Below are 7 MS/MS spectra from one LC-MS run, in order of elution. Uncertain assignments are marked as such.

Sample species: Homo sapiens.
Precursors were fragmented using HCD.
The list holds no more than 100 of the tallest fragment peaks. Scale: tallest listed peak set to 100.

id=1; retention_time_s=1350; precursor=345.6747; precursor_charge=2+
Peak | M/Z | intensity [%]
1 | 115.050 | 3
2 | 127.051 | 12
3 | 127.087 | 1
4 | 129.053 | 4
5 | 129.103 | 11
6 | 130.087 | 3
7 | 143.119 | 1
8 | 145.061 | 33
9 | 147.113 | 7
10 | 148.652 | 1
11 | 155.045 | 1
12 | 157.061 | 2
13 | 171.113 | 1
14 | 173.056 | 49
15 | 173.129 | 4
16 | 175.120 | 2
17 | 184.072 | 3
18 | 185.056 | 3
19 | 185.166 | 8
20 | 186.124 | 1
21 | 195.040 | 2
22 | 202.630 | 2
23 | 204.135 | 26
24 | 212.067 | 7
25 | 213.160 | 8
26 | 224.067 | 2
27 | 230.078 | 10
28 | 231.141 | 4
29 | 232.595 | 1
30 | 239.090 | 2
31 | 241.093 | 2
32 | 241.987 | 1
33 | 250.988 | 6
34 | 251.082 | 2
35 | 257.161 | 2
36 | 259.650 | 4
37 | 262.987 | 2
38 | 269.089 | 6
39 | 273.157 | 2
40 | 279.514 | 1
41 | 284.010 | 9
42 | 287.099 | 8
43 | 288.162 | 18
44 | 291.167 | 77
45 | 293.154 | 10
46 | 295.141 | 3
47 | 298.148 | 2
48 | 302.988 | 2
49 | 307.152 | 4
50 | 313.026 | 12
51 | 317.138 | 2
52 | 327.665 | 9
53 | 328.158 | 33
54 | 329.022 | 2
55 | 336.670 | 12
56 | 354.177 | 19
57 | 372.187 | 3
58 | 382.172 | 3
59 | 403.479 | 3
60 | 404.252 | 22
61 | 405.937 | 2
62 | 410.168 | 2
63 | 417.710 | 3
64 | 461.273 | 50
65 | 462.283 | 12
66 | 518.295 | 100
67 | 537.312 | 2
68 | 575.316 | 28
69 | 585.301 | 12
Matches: {"DGGGLSGK": "almost certain"}
Mass error: +0.6 ppm | Share of listed intensity explained: 69% | Order taken from the database: none
Fragment matches: 518.295 is y6; 291.167 is y3; 461.273 is y5; 173.056 is b2; 145.061 is a2; 575.316 is y7; 204.135 is y2; 404.252 is y4; 288.162 is y7^2; 336.670 is precursor-H2O^2; 129.103 is y1-H2O; 230.078 is b3; 287.099 is b4; 147.113 is y1; 212.067 is b3-H2O; 269.089 is b4-H2O; 231.141 is y5^2; 259.650 is y6^2; 382.172 is b5-H2O; 130.087 is y1-NH3; 115.050 is GG internal; 202.630 is y4^2; 273.157 is y3-H2O; 186.124 is y2-H2O; 155.045 is b2-H2O; 171.113 is GL internal; 143.119 is GL-CO internal

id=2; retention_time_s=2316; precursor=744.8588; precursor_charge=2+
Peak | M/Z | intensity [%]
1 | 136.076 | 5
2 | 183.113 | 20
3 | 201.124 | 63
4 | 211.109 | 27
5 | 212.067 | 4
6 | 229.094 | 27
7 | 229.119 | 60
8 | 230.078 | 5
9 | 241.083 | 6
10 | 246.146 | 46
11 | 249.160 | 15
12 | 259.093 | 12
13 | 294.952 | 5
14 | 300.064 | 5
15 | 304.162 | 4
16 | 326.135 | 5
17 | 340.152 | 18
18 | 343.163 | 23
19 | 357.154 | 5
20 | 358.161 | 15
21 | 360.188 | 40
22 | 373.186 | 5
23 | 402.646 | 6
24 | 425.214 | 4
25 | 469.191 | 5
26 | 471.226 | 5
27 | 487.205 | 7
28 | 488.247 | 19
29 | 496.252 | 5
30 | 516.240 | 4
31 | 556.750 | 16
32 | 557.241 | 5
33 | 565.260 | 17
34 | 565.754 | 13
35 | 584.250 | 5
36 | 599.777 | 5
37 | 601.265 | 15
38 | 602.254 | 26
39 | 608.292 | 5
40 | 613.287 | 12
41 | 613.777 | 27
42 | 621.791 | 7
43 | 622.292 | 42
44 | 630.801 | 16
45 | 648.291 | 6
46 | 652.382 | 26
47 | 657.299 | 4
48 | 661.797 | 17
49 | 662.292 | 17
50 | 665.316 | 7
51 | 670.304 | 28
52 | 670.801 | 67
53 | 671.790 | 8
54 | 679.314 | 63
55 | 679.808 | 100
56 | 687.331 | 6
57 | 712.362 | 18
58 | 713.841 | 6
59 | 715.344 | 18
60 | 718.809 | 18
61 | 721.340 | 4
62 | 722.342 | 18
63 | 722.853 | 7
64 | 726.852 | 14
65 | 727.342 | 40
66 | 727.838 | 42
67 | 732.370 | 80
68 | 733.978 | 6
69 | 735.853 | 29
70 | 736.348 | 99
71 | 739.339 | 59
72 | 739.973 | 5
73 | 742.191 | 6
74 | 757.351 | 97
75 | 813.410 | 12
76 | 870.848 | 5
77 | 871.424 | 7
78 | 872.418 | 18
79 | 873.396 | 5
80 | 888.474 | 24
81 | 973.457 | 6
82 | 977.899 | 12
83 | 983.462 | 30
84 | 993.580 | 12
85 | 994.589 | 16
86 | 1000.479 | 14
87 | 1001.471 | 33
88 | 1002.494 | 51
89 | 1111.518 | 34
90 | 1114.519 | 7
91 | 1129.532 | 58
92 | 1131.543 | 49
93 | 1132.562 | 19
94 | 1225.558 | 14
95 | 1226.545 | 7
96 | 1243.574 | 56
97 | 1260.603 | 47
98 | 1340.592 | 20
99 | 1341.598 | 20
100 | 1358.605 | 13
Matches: {"EVEENRPFQNNL": "almost certain"}
Mass error: +1.7 ppm | Share of listed intensity explained: 66% | Species: Homo sapiens | Order taken from the database: E1-V2, P7-F8
Fragment matches: 736.348 is precursor-NH3^2; 757.351 is b6; 732.370 is y6; 670.801 is b11-NH3^2; 679.314 is b11^2; 201.124 is a2; 229.119 is b2; 739.339 is b6-H2O; 1129.532 is b9; 1243.574 is b10; 1131.543 is y9; 1260.603 is y10; 246.146 is y2; 622.292 is b10^2; 360.188 is y3; 1111.518 is b9-H2O; 1001.471 is b8; 983.462 is b8-H2O; 735.853 is precursor-H2O^2; 670.304 is b11-H2O^2; 211.109 is b2-H2O; 229.094 is NN internal; 613.777 is b10-NH3^2; 888.474 is y7; 343.163 is y3-NH3; 1341.598 is b11-NH3 iso1; 1340.592 is b11-NH3; 488.247 is y4; 340.152 is b3-H2O; 715.344 is y6-NH3; 630.801 is y10^2; 556.750 is b9-NH3^2; 358.161 is b3; 1225.558 is b10-H2O; 613.287 is b10-H2O^2; 259.093 is EE internal; 487.205 is b4; 621.791 is y10-H2O^2; 1114.519 is y9-NH3; 1226.545 is b10-NH3; 241.083 is EE-H2O internal; 469.191 is b4-H2O; 373.186 is PFQ internal; 471.226 is y4-NH3; 357.154 is QNN internal

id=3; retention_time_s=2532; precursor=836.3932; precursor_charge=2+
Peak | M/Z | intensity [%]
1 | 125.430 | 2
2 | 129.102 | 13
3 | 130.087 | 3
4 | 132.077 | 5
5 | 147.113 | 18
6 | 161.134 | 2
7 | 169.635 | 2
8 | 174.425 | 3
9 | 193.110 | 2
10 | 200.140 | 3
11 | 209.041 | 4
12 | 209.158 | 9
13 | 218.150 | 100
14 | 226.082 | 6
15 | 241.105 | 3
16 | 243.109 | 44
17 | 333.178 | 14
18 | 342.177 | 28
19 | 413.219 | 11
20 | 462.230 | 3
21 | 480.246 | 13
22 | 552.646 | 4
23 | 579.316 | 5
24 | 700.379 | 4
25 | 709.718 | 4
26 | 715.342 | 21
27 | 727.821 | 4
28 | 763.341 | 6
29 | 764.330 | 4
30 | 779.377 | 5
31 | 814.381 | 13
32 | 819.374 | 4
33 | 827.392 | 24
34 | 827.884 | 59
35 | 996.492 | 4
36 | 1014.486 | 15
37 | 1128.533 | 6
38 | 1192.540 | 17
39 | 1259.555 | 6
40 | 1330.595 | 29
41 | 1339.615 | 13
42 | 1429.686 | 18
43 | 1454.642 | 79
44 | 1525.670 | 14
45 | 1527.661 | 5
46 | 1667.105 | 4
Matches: {"(carb)-SSDFIAEENRFWK": "about even"}
Fragment matches: 827.884 is precursor-NH3^2; 827.392 is precursor-H2O^2; 147.113 is y1; 1192.540 is b10; 1525.670 is b12; 129.102 is y1-H2O; 1339.615 is b11; 763.341 is b12^2; 130.087 is y1-NH3

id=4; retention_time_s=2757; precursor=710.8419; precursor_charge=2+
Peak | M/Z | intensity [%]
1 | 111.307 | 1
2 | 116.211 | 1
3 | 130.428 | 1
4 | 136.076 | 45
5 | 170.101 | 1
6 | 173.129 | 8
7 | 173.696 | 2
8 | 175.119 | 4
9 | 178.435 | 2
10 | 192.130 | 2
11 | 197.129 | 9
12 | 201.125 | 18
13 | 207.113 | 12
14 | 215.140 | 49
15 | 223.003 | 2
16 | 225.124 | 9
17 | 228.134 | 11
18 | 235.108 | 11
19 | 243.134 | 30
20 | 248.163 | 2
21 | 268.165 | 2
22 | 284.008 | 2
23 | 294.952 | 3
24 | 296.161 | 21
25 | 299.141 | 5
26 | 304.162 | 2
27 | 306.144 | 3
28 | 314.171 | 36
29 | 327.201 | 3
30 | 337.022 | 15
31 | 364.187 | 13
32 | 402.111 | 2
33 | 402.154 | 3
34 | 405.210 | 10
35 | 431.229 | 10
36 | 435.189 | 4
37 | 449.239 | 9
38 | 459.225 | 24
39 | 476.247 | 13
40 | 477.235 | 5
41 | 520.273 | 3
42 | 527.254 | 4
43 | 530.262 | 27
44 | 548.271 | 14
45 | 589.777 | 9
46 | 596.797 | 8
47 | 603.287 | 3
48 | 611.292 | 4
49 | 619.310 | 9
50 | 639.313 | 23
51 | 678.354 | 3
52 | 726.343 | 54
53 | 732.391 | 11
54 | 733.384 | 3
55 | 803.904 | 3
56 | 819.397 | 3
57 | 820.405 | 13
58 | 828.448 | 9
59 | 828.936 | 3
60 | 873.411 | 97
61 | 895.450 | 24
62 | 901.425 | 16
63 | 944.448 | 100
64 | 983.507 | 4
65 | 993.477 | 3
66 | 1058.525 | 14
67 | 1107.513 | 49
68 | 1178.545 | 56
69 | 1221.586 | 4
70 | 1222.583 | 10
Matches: {"EIAYAFSYATER": "almost certain"}
Mass error: +1.5 ppm | Share of listed intensity explained: 72% | Species: Homo sapiens | Order taken from the database: E1-I2
Fragment matches: 944.448 is y8; 873.411 is y7; 1178.545 is y10; 726.343 is y6; 215.140 is a2; 1107.513 is y9; 136.076 is imm(Y); 314.171 is b3; 243.134 is b2; 530.262 is b5-H2O; 459.225 is b4-H2O; 639.313 is y5; 296.161 is b3-H2O; 548.271 is b5; 476.247 is y4; 207.113 is AY-CO internal; 235.108 is AY internal; 405.210 is y3; 225.124 is b2-H2O; 589.777 is y10^2; 449.239 is a4; 477.235 is b4; 175.119 is y1; 520.273 is a5; 306.144 is AYA internal; 304.162 is y2

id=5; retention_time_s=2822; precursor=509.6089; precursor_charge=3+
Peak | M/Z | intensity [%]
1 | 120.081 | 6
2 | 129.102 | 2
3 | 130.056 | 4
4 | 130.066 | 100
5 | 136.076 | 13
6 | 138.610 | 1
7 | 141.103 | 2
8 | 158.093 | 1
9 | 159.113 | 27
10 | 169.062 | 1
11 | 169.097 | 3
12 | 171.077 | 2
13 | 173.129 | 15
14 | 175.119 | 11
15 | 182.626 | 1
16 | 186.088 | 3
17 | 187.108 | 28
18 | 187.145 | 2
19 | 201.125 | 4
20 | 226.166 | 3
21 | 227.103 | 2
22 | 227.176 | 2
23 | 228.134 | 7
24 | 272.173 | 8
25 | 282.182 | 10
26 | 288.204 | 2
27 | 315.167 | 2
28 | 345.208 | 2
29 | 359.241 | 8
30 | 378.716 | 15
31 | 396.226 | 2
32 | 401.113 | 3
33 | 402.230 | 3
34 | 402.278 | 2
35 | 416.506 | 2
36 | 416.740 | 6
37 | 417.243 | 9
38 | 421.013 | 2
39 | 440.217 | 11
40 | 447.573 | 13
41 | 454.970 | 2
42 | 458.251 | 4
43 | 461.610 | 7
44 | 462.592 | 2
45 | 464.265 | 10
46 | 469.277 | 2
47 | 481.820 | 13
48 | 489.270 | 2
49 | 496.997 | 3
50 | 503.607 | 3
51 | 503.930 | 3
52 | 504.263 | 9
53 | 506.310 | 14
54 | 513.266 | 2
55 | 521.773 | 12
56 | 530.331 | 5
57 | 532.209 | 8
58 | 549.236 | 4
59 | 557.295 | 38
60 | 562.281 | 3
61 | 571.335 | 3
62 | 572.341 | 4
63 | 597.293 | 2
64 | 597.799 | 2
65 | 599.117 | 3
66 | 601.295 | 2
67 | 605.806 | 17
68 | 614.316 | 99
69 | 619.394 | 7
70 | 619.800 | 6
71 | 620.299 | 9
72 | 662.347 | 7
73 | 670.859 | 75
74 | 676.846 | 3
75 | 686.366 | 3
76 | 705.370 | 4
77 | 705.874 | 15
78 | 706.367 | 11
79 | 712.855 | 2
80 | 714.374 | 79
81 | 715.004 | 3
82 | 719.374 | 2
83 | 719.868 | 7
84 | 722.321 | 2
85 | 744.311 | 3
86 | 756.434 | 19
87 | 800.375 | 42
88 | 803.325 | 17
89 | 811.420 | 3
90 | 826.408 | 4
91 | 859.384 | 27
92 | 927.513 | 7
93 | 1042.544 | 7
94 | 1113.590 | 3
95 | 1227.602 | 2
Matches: {"VSINADNGHLFALR": "almost certain"}
Mass error: +3.1 ppm | Share of listed intensity explained: 54% | Order taken from the database: N7-H9
Fragment matches: 614.316 is y11^2; 714.374 is y13^2; 670.859 is y12^2; 557.295 is y10^2; 187.108 is b2; 159.113 is a2; 605.806 is y11-NH3^2; 173.129 is SI-CO internal; 506.310 is y4; 447.573 is y12^3; 521.773 is y9^2; 175.119 is y1; 282.182 is b3-H2O; 464.265 is y8^2; 359.241 is y3; 1042.544 is y9; 927.513 is y8; 619.394 is y5; 662.347 is y12-NH3^2; 228.134 is IN internal; 120.081 is imm(F); 705.370 is y13-H2O^2; 201.125 is SI internal; 503.607 is precursor-H2O^3; 503.930 is precursor-NH3^3; 676.846 is b13^2; 186.088 is NA internal; 1113.590 is y10; 169.097 is b2-H2O; 315.167 is SIN internal; 513.266 is y9-NH3^2; 288.204 is y2; 396.226 is b4-H2O; 158.093 is y1-NH3

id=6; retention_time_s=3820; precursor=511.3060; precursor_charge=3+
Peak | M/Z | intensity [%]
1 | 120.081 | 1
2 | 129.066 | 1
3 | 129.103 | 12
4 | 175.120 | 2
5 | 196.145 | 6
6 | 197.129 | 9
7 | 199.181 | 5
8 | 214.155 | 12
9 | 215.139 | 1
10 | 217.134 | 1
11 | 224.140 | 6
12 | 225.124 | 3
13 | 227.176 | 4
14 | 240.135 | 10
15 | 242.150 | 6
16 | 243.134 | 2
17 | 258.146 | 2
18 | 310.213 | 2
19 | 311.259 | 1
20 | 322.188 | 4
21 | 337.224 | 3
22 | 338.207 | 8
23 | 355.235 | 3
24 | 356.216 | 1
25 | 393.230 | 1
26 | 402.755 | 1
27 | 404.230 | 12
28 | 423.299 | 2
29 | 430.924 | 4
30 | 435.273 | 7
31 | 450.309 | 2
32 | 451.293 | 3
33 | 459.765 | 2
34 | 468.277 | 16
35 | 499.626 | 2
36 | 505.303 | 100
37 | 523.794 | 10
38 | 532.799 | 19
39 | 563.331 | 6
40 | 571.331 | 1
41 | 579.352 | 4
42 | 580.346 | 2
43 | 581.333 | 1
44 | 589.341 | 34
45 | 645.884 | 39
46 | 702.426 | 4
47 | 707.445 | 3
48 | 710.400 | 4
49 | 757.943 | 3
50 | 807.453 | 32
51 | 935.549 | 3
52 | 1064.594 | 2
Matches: {"QLLLEKPFQIFR": "almost certain"}
Mass error: +2.6 ppm | Share of listed intensity explained: 89% | Species: Homo sapiens | Order taken from the database: none
Fragment matches: 505.303 is precursor-H2O^3; 645.884 is y10^2; 589.341 is y9^2; 807.453 is y6; 532.799 is y8^2; 468.277 is y7^2; 214.155 is a2; 404.230 is y6^2; 240.135 is EK-H2O internal; 523.794 is y8-H2O^2; 338.207 is b3-NH3; 435.273 is y3; 224.140 is b2-H2O; 563.331 is y4; 242.150 is b2; 199.181 is LL-CO internal; 710.400 is y5; 579.352 is b5-H2O; 227.176 is LL internal; 430.924 is y10^3; 322.188 is y2; 702.426 is y11^2; 337.224 is b3-H2O; 355.235 is b3; 225.124 is b2-NH3; 707.445 is b6-H2O; 935.549 is y7; 451.293 is b4-NH3; 450.309 is b4-H2O; 175.120 is y1; 243.134 is LE internal; 1064.594 is y8; 459.765 is y7-NH3^2; 258.146 is EK internal; 393.230 is y9^3; 215.139 is LE-CO internal; 402.755 is b7-H2O^2; 120.081 is imm(F)

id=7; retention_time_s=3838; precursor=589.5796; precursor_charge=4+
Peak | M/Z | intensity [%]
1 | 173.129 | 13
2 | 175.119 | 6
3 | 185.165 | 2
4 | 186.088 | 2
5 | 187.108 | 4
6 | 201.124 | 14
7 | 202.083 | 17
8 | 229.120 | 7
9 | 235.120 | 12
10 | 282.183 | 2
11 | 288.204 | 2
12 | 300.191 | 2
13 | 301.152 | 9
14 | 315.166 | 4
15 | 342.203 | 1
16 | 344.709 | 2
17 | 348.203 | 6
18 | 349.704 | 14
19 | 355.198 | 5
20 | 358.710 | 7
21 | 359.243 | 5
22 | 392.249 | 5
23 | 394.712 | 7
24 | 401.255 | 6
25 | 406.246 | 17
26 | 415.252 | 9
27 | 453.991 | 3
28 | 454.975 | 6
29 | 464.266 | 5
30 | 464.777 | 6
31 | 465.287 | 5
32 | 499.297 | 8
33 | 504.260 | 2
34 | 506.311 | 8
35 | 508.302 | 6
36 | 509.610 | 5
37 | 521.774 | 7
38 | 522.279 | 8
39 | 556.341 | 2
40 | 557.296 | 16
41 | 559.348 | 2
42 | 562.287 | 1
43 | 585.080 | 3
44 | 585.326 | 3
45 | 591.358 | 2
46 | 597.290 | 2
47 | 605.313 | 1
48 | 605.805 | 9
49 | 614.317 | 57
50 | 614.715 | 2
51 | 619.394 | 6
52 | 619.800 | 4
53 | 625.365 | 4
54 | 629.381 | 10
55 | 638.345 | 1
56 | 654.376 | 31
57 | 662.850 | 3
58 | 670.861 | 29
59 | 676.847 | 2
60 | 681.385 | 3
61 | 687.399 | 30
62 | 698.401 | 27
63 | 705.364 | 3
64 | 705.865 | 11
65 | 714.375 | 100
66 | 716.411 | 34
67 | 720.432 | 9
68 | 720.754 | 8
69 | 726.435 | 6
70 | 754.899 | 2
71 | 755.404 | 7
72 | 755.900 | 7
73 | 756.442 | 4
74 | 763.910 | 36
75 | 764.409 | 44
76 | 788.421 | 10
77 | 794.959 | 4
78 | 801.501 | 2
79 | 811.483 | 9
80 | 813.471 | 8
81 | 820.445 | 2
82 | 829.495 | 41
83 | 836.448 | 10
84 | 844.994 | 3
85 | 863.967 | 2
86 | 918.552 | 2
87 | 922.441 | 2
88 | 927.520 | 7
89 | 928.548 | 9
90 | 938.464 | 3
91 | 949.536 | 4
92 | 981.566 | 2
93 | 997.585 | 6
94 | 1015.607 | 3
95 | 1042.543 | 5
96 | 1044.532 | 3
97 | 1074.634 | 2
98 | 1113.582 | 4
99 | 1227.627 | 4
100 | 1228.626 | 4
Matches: {"PHLPLASLVSINADNGHLFALR": "almost certain"}
Mass error: +1.4 ppm | Share of listed intensity explained: 73% | Order taken from the database: P1-H2, P4-A6, G16-H17
Fragment matches: 714.375 is y13^2; 614.317 is y11^2; 764.409 is y14^2 iso1; 829.495 is b8; 763.910 is y14^2; 716.411 is b7; 670.861 is y12^2; 698.401 is b7-H2O; 406.246 is b8-H2O^2; 557.296 is y10^2; 349.704 is b7-H2O^2; 201.124 is SL internal; 173.129 is SL-CO internal; 235.120 is b2; 705.865 is y13-NH3^2; 629.381 is b6; 605.805 is y11-NH3^2; 415.252 is b8^2; 811.483 is b8-H2O; 522.279 is y9^2 iso1; 813.471 is y7; 506.311 is y4; 499.297 is b10-H2O^2; 358.710 is b7^2; 755.900 is y14-NH3^2 iso1; 755.404 is y14-NH3^2; 927.520 is y8; 521.774 is y9^2; 997.585 is b10-H2O; 175.119 is y1; 508.302 is b10^2; 619.394 is y5; 348.203 is b3; 1042.543 is y9; 509.610 is y14^3; 464.266 is y8^2; 359.243 is y3; 1113.582 is y10; 315.166 is SIN internal; 1228.626 is y11 iso1; 187.108 is VS internal; 1227.627 is y11; 1015.607 is b10; 585.326 is precursor-NH3^4; 705.364 is y13-H2O^2; 585.080 is precursor-H2O^4; 863.967 is y16^2; 820.445 is y15^2; 801.501 is a8; 288.204 is y2; 282.183 is PLA internal; 300.191 is SLV internal; 754.899 is y14-H2O^2; 186.088 is NA internal; 605.313 is y11-H2O^2